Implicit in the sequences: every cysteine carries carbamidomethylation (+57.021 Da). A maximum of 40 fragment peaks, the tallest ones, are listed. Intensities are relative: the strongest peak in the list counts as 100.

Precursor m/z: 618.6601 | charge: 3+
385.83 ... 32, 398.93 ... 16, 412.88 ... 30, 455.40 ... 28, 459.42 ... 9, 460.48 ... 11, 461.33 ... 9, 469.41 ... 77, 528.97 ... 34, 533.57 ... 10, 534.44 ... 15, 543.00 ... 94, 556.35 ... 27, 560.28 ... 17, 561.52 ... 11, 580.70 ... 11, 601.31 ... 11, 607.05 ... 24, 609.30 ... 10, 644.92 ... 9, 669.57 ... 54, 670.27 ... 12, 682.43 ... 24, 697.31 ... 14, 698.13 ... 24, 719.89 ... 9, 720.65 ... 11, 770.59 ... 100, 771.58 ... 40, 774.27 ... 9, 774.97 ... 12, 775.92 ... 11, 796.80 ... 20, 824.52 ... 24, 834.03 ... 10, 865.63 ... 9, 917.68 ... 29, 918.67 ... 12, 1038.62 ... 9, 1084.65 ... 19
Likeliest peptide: DFNRPGHLFPLVAQDK
Match probability: 0.90
Could also be: none in contention
Precursor mass error: +0.0 ppm
Share of listed intensity explained: 57%
Protein: Riboflavin biosynthesis protein RibBA (ribBA, Q99TA0)
Position in protein: 119-134
Protein's organism: Staphylococcus aureus
Order taken from the database: N3-H7, P10-L11, A13-K16
Peak assignments: 461.33 (y(4)); 560.28 (y(5)); 770.59 (y(7)); 385.83 (y(7)++); 917.68 (y(8)); 459.42 (y(8)++); 796.80 (y(14)++); 580.70 (y(15)+++); 824.52 (b(7)); 412.88 (b(7)++); 469.41 (b(8)++); 1084.65 (b(9)); 543.00 (b(9)++); 460.48 (b(8)-H2O++); 771.58 (y(7) iso1); 918.67 (y(8) iso1)

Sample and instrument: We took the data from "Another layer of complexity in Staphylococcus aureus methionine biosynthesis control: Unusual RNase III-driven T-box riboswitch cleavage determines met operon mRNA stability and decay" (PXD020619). Species sampled: Staphylococcus aureus subsp. aureus str. Newman. The sample: strain: Newman; material: cells; medium: chemically defined medium without methionine; treatment: methionine addition after methionine deprivation; dose: 10 mM methionine. Enzyme used for proteolysis: trypsin. Fragment tolerance: 0.5 m/z.